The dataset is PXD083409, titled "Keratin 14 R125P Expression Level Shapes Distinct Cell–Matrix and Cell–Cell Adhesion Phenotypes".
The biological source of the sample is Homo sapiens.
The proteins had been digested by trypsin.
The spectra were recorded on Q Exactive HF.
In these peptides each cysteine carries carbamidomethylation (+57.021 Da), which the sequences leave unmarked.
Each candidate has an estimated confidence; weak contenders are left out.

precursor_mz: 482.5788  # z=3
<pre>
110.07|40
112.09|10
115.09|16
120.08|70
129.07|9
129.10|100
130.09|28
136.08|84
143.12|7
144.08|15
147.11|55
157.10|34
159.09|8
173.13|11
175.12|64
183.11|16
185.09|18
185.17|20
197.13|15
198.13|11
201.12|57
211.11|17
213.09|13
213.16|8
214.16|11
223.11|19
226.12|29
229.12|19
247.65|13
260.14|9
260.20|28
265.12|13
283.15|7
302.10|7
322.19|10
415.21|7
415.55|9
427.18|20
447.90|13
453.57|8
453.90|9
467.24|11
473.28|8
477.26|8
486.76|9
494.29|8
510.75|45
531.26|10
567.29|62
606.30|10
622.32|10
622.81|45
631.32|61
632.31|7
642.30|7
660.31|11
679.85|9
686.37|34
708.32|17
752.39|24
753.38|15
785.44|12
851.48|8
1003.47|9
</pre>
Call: SPQLSYFEYRR (near certain)
Theoretical neutral mass: 1444.7099 Da; Explained intensity: 54%; Cleavages seen: 7 of 10; Measured neutral mass: 1444.715 Da; Specificity: one end was not made by the enzyme; Stretches of unproven order: Y6-E8, Y9-R10
Marked peaks:
<pre>
110.07|40 <?>
112.09|10 <imm(R-17)>
115.09|16 <?>
120.08|70 <imm(F)>
129.07|9 <?>
129.10|100 <?>
130.09|28 <?>
136.08|84 <imm(Y)>
143.12|7 <?>
144.08|15 <?>
147.11|55 <?>
157.10|34 <a2>
159.09|8 <?>
173.13|11 <internal LS-28>
175.12|64 <y1>
183.11|16 <internal LS-18>
185.09|18 <b2>
185.17|20 <?>
197.13|15 <?>
198.13|11 <internal PQ-28>
201.12|57 <internal LS>
211.11|17 <?>
213.09|13 <?>
213.16|8 <?>
214.16|11 <?>
223.11|19 <?>
226.12|29 <internal PQ>
229.12|19 <?>
247.65|13 <y3^2+>
260.14|9 <?>
260.20|28 <?>
265.12|13 <?>
283.15|7 <?>
302.10|7 <?>
322.19|10 <?>
415.21|7 <?>
415.55|9 <?>
427.18|20 <?>
447.90|13 <?>
453.57|8 <y10^3+>
453.90|9 <y10^3+ isotope>
467.24|11 <y6^2+>
473.28|8 <?>
477.26|8 <y3-17>
486.76|9 <?>
494.29|8 <y3>
510.75|45 <y7^2+>
531.26|10 <?>
567.29|62 <y8^2+>
606.30|10 <y4-17>
622.32|10 <y9-18^2+>
622.81|45 <y9-17^2+>
631.32|61 <y9^2+>
632.31|7 <?>
642.30|7 <?>
660.31|11 <?>
679.85|9 <y10^2+>
686.37|34 <?>
708.32|17 <?>
752.39|24 <y5-18>
753.38|15 <y5-17>
785.44|12 <?>
851.48|8 <?>
1003.47|9 <y7-17>
</pre>